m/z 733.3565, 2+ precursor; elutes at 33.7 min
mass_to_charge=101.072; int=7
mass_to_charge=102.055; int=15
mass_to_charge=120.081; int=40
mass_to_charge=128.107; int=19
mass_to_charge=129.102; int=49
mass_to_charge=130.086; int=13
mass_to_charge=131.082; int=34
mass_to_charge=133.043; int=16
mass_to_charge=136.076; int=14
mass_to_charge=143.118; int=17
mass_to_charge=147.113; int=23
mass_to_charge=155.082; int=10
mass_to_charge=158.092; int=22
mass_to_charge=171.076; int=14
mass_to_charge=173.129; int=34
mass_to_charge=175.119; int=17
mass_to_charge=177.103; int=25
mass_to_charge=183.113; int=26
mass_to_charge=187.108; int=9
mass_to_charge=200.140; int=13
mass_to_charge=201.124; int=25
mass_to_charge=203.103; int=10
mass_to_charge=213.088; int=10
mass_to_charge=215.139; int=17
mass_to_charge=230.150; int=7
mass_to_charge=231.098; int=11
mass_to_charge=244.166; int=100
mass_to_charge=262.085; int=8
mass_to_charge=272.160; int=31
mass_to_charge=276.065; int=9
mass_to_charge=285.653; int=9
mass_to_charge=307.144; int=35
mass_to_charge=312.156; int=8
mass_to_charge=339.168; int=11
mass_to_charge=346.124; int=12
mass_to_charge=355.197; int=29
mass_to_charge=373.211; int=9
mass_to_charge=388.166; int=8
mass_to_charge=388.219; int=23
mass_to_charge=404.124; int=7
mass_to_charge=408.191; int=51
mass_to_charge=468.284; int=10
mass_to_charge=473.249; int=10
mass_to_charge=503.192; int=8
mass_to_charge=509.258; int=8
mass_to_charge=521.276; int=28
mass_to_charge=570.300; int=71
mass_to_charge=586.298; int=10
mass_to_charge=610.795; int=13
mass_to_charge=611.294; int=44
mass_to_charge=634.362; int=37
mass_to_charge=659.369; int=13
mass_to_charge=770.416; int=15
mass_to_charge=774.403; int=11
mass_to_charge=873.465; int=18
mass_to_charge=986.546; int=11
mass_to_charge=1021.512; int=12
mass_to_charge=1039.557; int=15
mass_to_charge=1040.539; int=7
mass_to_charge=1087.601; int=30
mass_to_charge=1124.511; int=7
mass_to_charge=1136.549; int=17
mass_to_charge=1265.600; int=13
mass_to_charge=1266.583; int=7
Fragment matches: 147.113 [y1 +K], 307.144 [y2 +C(cam)], 408.191 [y3 +T], 521.276 [y4 +L], 634.362 [y5 +L], 1021.512 [y8 +C(cam)QV], 1136.549 [y9 +D], 1265.600 [y10 +E], 201.124 [b2 +VT], 129.102 [y1-H2O], 130.086 [y1-NH3], 183.113 [b2-H2O], 312.156 [b3-H2O], 173.129 [a2], 346.124 [internal TED], 388.166 [internal C(cam)QV], 404.124 [internal DC(cam)Q], 503.192 [internal DC(cam)QV], 101.072 [immonium Q], 102.055 [immonium E], 133.043 [immonium C(cam)]
Hits:
#1 VTEDC(cam)QVLLTC(cam)K 0.99
PTMs: carbamidomethylation on C5 and carbamidomethylation on C11
Formula: C60H104N16O22S2
Intensity explained: 35%
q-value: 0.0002
Protein match: Myomesin-3 (MYOM3, A0A4X1VZ22)
Species: Sus scrofa
Observed mass: 1464.698 Da
Residues the ladder does not order: V1-T2, C5-V7

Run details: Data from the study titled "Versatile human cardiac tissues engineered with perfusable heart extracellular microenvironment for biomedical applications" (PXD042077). The origin of the sample is Sus scrofa domesticus. Conditions of this sample: material: decellularized heart extracellular matrix hydrogel. Enzyme: trypsin. Acquisition details: instrument Q Exactive HF, fragmentation HCD.